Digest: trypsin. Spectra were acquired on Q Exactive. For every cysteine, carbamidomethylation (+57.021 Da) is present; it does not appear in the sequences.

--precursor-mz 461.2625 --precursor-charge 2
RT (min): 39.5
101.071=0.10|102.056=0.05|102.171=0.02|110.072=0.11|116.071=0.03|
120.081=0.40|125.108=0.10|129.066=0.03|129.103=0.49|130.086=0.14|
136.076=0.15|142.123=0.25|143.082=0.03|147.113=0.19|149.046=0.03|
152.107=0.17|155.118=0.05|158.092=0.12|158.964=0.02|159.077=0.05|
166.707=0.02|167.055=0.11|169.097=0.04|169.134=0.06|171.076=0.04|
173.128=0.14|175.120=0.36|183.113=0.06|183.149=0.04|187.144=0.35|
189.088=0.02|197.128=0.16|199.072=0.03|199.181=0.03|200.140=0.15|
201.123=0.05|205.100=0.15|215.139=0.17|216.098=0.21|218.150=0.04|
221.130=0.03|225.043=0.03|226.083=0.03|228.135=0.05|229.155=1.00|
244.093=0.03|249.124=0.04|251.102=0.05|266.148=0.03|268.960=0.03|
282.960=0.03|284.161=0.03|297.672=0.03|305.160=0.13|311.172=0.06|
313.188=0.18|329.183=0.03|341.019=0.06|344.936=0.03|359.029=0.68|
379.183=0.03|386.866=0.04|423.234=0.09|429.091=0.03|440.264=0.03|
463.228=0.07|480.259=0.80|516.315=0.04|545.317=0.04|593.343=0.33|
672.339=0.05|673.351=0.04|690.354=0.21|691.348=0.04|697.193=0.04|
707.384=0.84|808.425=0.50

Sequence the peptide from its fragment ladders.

Precursor at m/z 461.2625 and 2+, hence neutral mass 920.510 Da.

y series (read from the C-terminus; start 19.018, water plus a proton):
y1 175.120: +156.102 = R
y3 423.234: +248.114 = maybe F + T; order not shown
y4 480.259: +57.025 = G
y5 593.343: +113.084 = L/I
y6 707.384: +114.041 = N
y7 808.425: +101.041 = T
Intact peptide (MH+) less the final y ion: 113.09 = L/I

The b series is read from the N-terminus and starts from a proton (1.007):
b2 215.139: +214.132 = maybe L/I + T; order not shown
b3 329.183: +114.044 = N

These singly charged ions give only part of the sequence: LTNLG[248.114 Da]R. L is written for L/I.

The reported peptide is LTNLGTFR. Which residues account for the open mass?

248.114 = TF (calculated 248.116)
Its calculated mass is 920.508 Da, and the precursor gives 920.510.

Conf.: 99%
Assigned peaks: [(120.081, "Imm-F"), (158.092, "y1-17"), (159.077, "internal GT"), (175.120, "y1"), (187.144, "a2"), (197.128, "b2-18"), (200.140, "internal NL-28"), (215.139, "b2"), (216.098, "internal TN"), (221.130, "internal TF-28"), (228.135, "internal NL"), (249.124, "internal TF"), (305.160, "y2-17"), (311.172, "b3-18"), (329.183, "b3"), (423.234, "y3"), (463.228, "y4-17"), (480.259, "y4"), (593.343, "y5"), (690.354, "y6-17"), (707.384, "y6"), (808.425, "y7")]